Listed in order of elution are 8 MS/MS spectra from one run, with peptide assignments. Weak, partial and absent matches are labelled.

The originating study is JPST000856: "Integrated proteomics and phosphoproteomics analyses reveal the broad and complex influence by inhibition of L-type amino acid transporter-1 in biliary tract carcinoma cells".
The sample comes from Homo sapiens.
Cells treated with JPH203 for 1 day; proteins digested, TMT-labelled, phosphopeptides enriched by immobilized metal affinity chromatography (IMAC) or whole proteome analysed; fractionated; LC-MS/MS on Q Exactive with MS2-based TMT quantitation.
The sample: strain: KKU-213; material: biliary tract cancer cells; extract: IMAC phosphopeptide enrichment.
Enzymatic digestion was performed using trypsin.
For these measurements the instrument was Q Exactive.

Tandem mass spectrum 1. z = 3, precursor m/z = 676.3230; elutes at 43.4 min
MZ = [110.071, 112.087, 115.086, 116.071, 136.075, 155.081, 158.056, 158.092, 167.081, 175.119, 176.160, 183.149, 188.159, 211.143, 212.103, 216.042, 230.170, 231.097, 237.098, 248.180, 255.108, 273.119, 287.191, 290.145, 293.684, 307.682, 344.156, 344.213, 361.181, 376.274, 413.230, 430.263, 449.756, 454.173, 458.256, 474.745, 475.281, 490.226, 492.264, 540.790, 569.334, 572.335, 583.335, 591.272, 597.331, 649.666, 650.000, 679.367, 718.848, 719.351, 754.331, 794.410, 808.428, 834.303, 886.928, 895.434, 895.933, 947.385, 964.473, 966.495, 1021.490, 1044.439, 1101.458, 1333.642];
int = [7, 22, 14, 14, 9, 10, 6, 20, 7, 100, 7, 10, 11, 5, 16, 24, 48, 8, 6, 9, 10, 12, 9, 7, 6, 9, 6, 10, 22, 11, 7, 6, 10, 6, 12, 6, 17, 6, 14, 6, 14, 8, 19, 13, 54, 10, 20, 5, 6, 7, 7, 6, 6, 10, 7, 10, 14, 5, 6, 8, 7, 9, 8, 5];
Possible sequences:
1) [TMT6plex]-GGNRPNTGPLY[Phospho]TEADR, 99%
Fragment ions:
m/z 175.119: y1
m/z 597.331: b10^2
m/z 230.170: cleaved tag
m/z 216.042: Y(ph) immonium
m/z 112.087: R-NH3 immonium
m/z 361.181: y3
m/z 158.092: y1-NH3
m/z 212.103: internal-PN
m/z 492.264: b8^2
m/z 591.272: y5
m/z 458.256: b3
m/z 273.119: y2-NH3
m/z 834.303: y6
m/z 344.213: b2
m/z 155.081: internal-GP
m/z 183.149: internal-PL-CO
m/z 136.075: Y immonium
m/z 287.191: b1
m/z 1044.439: y8
m/z 307.682: b4^2
m/z 1101.458: y9
m/z 966.495: b8-NH3
m/z 231.097: internal-TE
m/z 290.145: y2
m/z 413.230: b6^2
m/z 719.351: b11^2 iso1
m/z 490.226: y4
m/z 540.790: b9^2
m/z 344.156: y3-NH3
m/z 430.263: a3
m/z 808.428: b6-NH3
m/z 718.848: b11^2
m/z 454.173: internal-PLY[Phospho]
m/z 947.385: y7
m/z 211.143: internal-PL

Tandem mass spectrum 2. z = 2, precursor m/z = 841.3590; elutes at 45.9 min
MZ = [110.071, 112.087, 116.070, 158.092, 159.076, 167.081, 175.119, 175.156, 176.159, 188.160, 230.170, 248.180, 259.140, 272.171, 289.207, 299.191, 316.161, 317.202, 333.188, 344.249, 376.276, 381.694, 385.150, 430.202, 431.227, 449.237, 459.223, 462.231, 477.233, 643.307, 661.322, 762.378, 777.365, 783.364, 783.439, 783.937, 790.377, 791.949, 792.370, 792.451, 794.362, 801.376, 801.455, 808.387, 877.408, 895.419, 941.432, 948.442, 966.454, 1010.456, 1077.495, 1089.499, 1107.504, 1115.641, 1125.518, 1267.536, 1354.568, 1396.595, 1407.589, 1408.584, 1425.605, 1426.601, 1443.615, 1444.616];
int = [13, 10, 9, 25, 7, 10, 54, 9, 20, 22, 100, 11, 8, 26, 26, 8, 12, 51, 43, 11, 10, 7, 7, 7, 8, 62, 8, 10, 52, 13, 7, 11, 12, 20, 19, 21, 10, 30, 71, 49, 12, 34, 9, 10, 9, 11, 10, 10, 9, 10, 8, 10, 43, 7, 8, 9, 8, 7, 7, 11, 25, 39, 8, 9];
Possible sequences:
1) [TMT6plex]-SC[Carbamidomethyl]PSFSAS[Phospho]SEGTR, 45%
2) [TMT6plex]-SC[Carbamidomethyl]PSFSASS[Phospho]EGTR, 40%
3) [TMT6plex]-SC[Carbamidomethyl]PS[Phospho]FSASSEGTR, 10%
Fragment ions (first sequence):
m/z 230.170: cleaved tag
m/z 792.370: precursor-H3PO4^2
m/z 449.237: a2
m/z 175.119: y1
m/z 477.233: b2
m/z 317.202: b1
m/z 333.188: y3
m/z 1107.504: y11-H3PO4
m/z 289.207: a1
m/z 158.092: y1-NH3
m/z 643.307: b4-H2O
m/z 316.161: y3-NH3
m/z 895.419: b6
m/z 790.377: b5-H2O
m/z 1010.456: y10-H3PO4
m/z 948.442: b7-H2O
m/z 112.087: R-NH3 immonium
m/z 808.387: b5
m/z 462.231: y4
m/z 1267.536: y12-H3PO4
m/z 966.454: b7
m/z 877.408: b6-H2O
m/z 259.140: y2-NH3
m/z 459.223: b2-H2O
m/z 159.076: internal-SA
m/z 385.150: y7-H2O^2
m/z 661.322: b4

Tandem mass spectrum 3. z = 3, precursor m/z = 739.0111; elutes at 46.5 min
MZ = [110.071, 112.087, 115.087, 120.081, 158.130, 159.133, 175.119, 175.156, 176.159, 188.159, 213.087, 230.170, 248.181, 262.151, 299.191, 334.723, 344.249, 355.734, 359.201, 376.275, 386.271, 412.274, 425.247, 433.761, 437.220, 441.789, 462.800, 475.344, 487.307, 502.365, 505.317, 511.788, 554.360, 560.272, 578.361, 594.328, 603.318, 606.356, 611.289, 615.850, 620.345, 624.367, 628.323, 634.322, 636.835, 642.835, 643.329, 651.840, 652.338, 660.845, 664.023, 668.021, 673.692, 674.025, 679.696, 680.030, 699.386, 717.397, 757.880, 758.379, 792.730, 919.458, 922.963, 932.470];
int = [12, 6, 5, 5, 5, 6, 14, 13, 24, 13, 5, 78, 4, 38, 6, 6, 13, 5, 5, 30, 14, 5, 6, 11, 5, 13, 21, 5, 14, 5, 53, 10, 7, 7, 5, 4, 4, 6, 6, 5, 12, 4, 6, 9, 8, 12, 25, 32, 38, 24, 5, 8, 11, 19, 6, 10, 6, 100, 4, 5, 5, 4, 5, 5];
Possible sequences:
1) [TMT6plex]-RVS[Phospho]RSSFS[Phospho]SDPDEK[TMT6plex], 30%
2) [TMT6plex]-RVS[Phospho]RS[Phospho]SFSSDPDEK[TMT6plex], 30%
3) [TMT6plex]-RVS[Phospho]RSS[Phospho]FSSDPDEK[TMT6plex], 20%
4) [TMT6plex]-RVS[Phospho]RSSFSS[Phospho]DPDEK[TMT6plex], 10%
Fragment ions (first sequence):
m/z 717.397: y4
m/z 230.170: cleaved tag
m/z 505.317: y2
m/z 652.338: b3
m/z 376.275: y1
m/z 487.307: y2-H2O
m/z 386.271: b1
m/z 620.345: y3
m/z 634.322: b3-H2O
m/z 554.360: b3-H3PO4
m/z 112.087: R-NH3 immonium
m/z 699.386: y4-H2O
m/z 120.081: F immonium
m/z 355.734: b4-H3PO4^2
m/z 359.201: y4^2
m/z 603.318: y3-NH3
m/z 919.458: y6

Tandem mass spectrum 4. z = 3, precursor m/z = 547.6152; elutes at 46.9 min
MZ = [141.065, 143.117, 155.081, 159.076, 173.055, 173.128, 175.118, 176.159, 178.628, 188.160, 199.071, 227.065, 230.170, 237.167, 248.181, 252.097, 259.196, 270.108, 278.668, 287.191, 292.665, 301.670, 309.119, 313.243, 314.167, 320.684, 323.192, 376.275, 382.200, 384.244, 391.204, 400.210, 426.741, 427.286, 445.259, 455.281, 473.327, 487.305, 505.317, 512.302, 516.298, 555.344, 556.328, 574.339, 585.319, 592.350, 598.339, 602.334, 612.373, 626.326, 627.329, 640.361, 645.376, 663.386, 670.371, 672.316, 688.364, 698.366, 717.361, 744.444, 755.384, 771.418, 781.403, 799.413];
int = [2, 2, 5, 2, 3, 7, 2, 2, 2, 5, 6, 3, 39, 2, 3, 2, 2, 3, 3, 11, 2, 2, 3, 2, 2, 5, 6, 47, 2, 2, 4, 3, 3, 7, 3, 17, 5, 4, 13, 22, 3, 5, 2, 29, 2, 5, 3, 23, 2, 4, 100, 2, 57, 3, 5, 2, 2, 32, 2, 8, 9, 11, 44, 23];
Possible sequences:
1) [TMT6plex]-GPAGDATVAS[Phospho]EK[TMT6plex], 99%
Fragment ions:
m/z 627.329: b5
m/z 645.376: y4-H3PO4
m/z 376.275: y1
m/z 781.403: b7-H2O
m/z 230.170: cleaved tag
m/z 698.366: b6
m/z 574.339: y3-H3PO4
m/z 799.413: b7
m/z 512.302: b4
m/z 455.281: b3
m/z 505.317: y2
m/z 771.418: a7
m/z 287.191: b1
m/z 744.444: y5-H3PO4
m/z 427.286: a3
m/z 323.192: y4-H3PO4^2
m/z 670.371: a6
m/z 487.305: y2-H2O
m/z 173.055: internal-GD
m/z 672.316: y3
m/z 259.196: a1
m/z 384.244: b2

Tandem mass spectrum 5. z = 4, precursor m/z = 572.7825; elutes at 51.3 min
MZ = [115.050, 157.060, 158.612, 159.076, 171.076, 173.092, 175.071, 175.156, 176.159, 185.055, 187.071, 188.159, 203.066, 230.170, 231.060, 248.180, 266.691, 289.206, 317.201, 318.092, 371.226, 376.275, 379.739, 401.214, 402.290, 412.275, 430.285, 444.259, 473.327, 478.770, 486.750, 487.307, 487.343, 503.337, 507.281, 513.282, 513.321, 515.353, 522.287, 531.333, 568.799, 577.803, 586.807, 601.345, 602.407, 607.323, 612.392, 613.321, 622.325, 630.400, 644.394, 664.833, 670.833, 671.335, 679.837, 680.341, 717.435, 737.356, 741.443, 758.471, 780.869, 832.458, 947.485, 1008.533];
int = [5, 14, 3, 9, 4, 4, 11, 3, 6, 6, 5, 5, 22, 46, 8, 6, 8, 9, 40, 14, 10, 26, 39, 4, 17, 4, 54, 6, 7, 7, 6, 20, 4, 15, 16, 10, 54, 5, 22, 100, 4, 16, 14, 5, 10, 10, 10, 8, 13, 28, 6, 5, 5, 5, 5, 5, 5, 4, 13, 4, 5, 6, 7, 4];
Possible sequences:
1) [TMT6plex]-SLTVSDDAESS[Phospho]EPERK[TMT6plex], 85%
2) [TMT6plex]-SLTVSDDAES[Phospho]SEPERK[TMT6plex], 15%
Fragment ions (first sequence):
m/z 531.333: b3
m/z 513.321: b3-H2O
m/z 430.285: b2
m/z 230.170: cleaved tag
m/z 317.201: b1
m/z 379.739: y4^2
m/z 630.400: b4
m/z 376.275: y1
m/z 522.287: y7-H3PO4^2
m/z 203.066: internal-SD
m/z 402.290: a2
m/z 503.337: a3
m/z 586.807: y8-H3PO4^2
m/z 318.092: internal-SDD
m/z 622.325: y9-H3PO4^2
m/z 741.443: y4-NH3
m/z 175.071: internal-SD-CO
m/z 602.407: a4
m/z 371.226: y4-NH3^2
m/z 612.392: b4-H2O
m/z 289.206: a1
m/z 159.076: internal-DA-CO
m/z 266.691: y2^2
m/z 231.060: internal-DD
m/z 478.770: y6-H3PO4^2
m/z 947.485: b7
m/z 832.458: b6
m/z 444.259: y5^2
m/z 185.055: internal-SD-H2O
m/z 644.394: y3-NH3
m/z 187.071: internal-DA
m/z 515.353: y2-NH3
m/z 680.341: y10-H3PO4^2 iso1
m/z 679.837: y10-H3PO4^2
m/z 780.869: y12-H3PO4^2
m/z 717.435: b5
m/z 758.471: y4
m/z 412.275: b2-H2O
m/z 737.356: y11-H3PO4^2

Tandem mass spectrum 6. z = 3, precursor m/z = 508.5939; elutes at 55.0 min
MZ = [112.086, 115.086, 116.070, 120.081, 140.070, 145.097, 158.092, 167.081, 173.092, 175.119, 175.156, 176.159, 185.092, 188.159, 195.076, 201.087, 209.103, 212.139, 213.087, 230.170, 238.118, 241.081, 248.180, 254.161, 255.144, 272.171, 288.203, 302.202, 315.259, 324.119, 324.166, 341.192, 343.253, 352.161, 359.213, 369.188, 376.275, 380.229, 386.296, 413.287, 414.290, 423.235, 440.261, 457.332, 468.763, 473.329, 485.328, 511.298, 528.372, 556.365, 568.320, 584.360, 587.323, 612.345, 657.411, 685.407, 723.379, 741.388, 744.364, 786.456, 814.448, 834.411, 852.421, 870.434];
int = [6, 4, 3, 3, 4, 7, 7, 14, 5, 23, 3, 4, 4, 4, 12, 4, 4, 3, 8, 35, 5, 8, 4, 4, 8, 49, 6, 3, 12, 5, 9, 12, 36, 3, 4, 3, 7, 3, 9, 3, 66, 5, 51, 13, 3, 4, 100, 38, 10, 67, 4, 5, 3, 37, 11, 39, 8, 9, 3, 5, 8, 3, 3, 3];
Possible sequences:
1) [TMT6plex]-LAAAEETAVS[Phospho]PR, 99%
Fragment ions:
m/z 485.328: b3
m/z 556.365: b4
m/z 414.290: b2
m/z 440.261: y4-H3PO4
m/z 272.171: y2
m/z 685.407: b5
m/z 511.298: y5-H3PO4
m/z 612.345: y6-H3PO4
m/z 343.253: b1
m/z 230.170: cleaved tag
m/z 175.119: y1
m/z 457.332: a3
m/z 315.259: a1
m/z 341.192: y3-H3PO4
m/z 657.411: a5
m/z 528.372: a4
m/z 741.388: y7-H3PO4
m/z 386.296: a2
m/z 814.448: b6
m/z 255.144: y2-NH3
m/z 158.092: y1-NH3
m/z 145.097: internal-TA-CO
m/z 112.086: R-NH3 immonium
m/z 173.092: internal-TA
m/z 786.456: a6
m/z 201.087: internal-AE
m/z 254.161: y2-H2O
m/z 870.434: y8-H3PO4

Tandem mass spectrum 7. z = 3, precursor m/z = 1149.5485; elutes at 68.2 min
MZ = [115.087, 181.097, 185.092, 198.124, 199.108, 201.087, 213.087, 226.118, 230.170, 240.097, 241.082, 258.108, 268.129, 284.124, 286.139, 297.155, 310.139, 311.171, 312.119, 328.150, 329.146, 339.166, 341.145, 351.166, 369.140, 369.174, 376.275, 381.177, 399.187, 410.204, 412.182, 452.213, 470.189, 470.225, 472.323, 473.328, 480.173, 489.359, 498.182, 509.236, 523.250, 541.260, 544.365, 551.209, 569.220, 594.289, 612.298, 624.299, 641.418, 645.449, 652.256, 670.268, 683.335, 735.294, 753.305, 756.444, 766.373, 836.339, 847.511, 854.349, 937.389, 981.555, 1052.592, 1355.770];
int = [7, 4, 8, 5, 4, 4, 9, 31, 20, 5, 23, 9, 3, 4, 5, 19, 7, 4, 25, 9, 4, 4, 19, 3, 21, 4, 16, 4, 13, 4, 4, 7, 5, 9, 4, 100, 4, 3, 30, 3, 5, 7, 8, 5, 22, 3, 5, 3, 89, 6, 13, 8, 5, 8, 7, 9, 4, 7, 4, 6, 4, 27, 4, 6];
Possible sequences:
1) [Acetyl]-S[Phospho]EAGEATTTTTTTLPQAPTEAAAAAPQDPAPK[TMT6plex], 90%
Fragment ions:
m/z 473.328: y2
m/z 641.418: y4
m/z 226.118: internal-PQ
m/z 498.182: b5-H3PO4
m/z 981.555: y7
m/z 312.119: b3-H3PO4
m/z 241.082: b2-H3PO4
m/z 569.220: b6-H3PO4
m/z 369.140: b4-H3PO4
m/z 230.170: cleaved tag
m/z 297.155: internal-PQA
m/z 341.145: internal-PQD
m/z 376.275: y1
m/z 399.187: internal-APTE
m/z 756.444: y5
m/z 328.150: internal-PTE
m/z 470.225: internal-PTEAA
m/z 213.087: internal-DP
m/z 258.108: internal-EAG
m/z 544.365: y3
m/z 670.268: b7-H3PO4
m/z 185.092: internal-DP-CO
m/z 310.139: internal-PTE-H2O
m/z 541.260: internal-PTEAAA
m/z 198.124: internal-PQ-CO
m/z 240.097: internal-EAG-H2O
m/z 181.097: internal-PT-H2O
m/z 284.124: internal-DPA
m/z 201.087: internal-EA
m/z 381.177: internal-DPAP
m/z 199.108: internal-PT
m/z 412.182: internal-APQD
m/z 329.146: internal-AGEA
m/z 1052.592: y8
m/z 311.171: internal-AAAP
m/z 624.299: internal-PQAPTE
m/z 509.236: internal-PQDPA

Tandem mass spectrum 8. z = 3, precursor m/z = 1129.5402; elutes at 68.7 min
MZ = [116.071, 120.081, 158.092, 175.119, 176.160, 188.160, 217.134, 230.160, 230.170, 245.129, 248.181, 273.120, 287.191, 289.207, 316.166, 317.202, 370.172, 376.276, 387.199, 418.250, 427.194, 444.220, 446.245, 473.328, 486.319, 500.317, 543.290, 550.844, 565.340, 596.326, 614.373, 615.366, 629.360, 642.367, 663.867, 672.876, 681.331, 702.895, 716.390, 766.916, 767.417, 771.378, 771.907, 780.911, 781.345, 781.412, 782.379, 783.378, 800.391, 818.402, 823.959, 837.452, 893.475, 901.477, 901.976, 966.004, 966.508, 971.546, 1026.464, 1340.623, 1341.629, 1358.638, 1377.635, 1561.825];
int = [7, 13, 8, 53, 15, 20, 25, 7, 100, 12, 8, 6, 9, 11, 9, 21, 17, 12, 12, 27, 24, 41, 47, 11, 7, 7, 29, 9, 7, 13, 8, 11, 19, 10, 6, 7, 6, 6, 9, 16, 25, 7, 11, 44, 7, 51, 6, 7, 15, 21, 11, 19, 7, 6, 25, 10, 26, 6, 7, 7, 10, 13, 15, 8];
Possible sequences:
1) [TMT6plex]-SEPVK[TMT6plex]EESSELEQPFAQDTS[Phospho]SVGPDR, 40%
2) [TMT6plex]-SEPVK[TMT6plex]EESSELEQPFAQDT[Phospho]SSVGPDR, 35%
3) [TMT6plex]-SEPVK[TMT6plex]EESSELEQPFAQDTSS[Phospho]VGPDR, 25%
Fragment ions (first sequence):
m/z 230.170: cleaved tag
m/z 175.119: y1
m/z 781.412: b10^2 iso1
m/z 446.245: b2
m/z 780.911: b10^2
m/z 444.220: y4
m/z 418.250: a2
m/z 901.976: b12^2
m/z 217.134: internal-PF-CO
m/z 427.194: y4-NH3
m/z 317.202: b1
m/z 837.452: b11^2
m/z 629.360: b7^2
m/z 370.172: y3-NH3
m/z 800.391: y8-H3PO4
m/z 1358.638: y13-H3PO4
m/z 120.081: F immonium
m/z 387.199: y3
m/z 245.129: internal-PF
m/z 289.207: a1
m/z 771.907: b10-H2O^2
m/z 966.004: b13^2
m/z 642.367: b4
m/z 316.166: internal-PFA
m/z 716.390: b9^2
m/z 158.092: y1-NH3
m/z 614.373: a4
m/z 500.317: b5^2
m/z 672.876: b8^2
m/z 663.867: b8-H2O^2
m/z 273.120: y2-NH3